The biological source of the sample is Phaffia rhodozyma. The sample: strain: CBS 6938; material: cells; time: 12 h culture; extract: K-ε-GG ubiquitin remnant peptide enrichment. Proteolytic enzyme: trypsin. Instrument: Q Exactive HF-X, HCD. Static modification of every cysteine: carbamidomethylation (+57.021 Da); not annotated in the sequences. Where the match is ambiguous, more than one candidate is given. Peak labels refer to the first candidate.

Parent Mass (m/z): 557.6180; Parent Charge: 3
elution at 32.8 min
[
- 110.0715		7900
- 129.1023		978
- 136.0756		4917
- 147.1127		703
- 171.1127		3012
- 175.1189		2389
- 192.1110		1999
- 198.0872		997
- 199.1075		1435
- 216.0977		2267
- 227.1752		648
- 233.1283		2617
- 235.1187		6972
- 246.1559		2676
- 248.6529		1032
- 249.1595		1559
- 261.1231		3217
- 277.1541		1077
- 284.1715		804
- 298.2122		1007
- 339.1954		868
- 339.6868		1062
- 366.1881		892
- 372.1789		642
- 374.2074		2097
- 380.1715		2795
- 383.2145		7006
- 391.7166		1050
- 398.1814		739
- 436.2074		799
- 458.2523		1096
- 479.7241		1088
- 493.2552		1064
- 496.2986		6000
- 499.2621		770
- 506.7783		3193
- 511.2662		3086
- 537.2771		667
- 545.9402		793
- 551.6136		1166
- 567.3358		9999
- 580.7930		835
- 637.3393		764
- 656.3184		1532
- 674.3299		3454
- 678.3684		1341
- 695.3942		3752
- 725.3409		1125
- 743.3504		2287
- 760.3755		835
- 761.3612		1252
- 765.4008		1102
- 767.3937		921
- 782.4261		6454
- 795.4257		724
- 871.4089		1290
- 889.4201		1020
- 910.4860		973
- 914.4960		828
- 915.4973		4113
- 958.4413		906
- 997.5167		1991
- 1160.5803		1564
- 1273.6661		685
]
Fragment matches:
| m/z | ion |
|---|---|
| 110.0715 | Imm-H |
| 136.0756 | Imm-Y |
| 175.1189 | y1 |
| 192.1110 | y3²⁺ |
| 198.0872 | int SQ-H2O |
| 216.0977 | int SQ |
| 233.1283 | int PY-CO |
| 235.1187 | b2 |
| 246.1559 | y2 |
| 248.6529 | y4²⁺ |
| 249.1595 | int YL-CO |
| 261.1231 | int PY |
| 277.1541 | int YL |
| 284.1715 | y5²⁺ |
| 339.6868 | y6-NH3²⁺ |
| 366.1881 | y3-NH3 |
| 372.1789 | b6-H2O²⁺ |
| 374.2074 | int PYL |
| 380.1715 | b3-H2O |
| 383.2145 | y3 |
| 391.7166 | y7²⁺ |
| 398.1814 | b3 |
| 436.2074 | b7-H2O²⁺ |
| 479.7241 | b8-H2O²⁺ |
| 493.2552 | b4-H2O |
| 496.2986 | y4 |
| 499.2621 | y9²⁺ |
| 511.2662 | b4 |
| 551.6136 | parent-H2O³⁺ |
| 567.3358 | y5 |
| 580.7930 | y10²⁺ |
| 637.3393 | y11²⁺ |
| 656.3184 | b5-H2O |
| 674.3299 | b5 |
| 678.3684 | y6-NH3 |
| 695.3942 | y6 |
| 743.3504 | b6-H2O |
| 761.3612 | b6 |
| 765.4008 | y7-NH3 |
| 767.3937 | y13²⁺ |
| 782.4261 | y7 |
| 871.4089 | b7-H2O |
| 889.4201 | b7 |
| 910.4860 | y8 |
| 958.4413 | b8-H2O |
| 997.5167 | y9 |
| 1160.5803 | y10 |
| 1273.6661 | y11 |
Candidate peptides:
* HPYLYSQSQAIHAR 99%
Modifications: none | Calculated mass: 1669.8325 Da | Precursor error: -0.2 ppm | Share of listed intensity explained: 84% | Organism: Phaffia rhodozyma | Neutral mass: 1669.832 Da | Residues the ladder does not order: none